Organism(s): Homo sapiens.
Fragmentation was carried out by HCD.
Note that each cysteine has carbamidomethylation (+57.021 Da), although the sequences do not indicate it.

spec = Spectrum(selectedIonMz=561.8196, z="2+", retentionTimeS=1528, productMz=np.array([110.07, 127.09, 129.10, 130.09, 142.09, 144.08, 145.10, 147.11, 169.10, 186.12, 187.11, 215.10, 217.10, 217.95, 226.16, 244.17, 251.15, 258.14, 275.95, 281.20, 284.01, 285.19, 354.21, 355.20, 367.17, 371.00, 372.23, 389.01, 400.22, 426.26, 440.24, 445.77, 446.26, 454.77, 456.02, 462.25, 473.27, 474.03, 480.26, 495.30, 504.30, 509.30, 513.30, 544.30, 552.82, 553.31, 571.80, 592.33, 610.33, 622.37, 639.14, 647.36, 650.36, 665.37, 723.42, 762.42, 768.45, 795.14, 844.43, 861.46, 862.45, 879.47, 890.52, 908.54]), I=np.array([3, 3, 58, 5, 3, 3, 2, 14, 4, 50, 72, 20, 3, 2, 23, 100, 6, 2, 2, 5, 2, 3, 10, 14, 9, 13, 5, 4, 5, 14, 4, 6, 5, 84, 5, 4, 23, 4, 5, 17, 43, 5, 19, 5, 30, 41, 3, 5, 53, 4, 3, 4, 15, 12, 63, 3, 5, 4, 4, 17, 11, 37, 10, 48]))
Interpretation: DVGKLHTQPK 0.99
Modifications: none
Precursor mass error: +4.8 ppm
Intensity explained: 89%
Bond coverage: 9 of 9
Protein's organism: Homo sapiens
Observed mass: 1121.625 Da
Order not shown by the fragments: none
Assignments:
y_2	244.17
y_8^2	454.77
a_2	187.11
y_6	723.42
y_1-H2O	129.10
y_5	610.33
internal GK	186.12
y_8	908.54
y_9^2	504.30
prec-NH3^2	553.31
b_8	879.47
prec-H2O^2	552.82
y_2-H2O	226.16
y_4	473.27
b_2	215.10
b_5	513.30
b_5-H2O	495.30
b_8-H2O	861.46
b_6	650.36
y_1	147.11
y_7^2	426.26
y_3-NH3	355.20
b_8-NH3	862.45
y_8-H2O	890.52
y_3-H2O	354.21
internal HTQ	367.17
internal LH	251.15
y_8-H2O^2	445.77
y_1-NH3	130.09
internal LHTQ	480.26
b_4	400.22
y_3	372.23
y_5-H2O	592.33
b_8^2	440.24
a_6	622.37
imm. H	110.07
internal VGK	285.19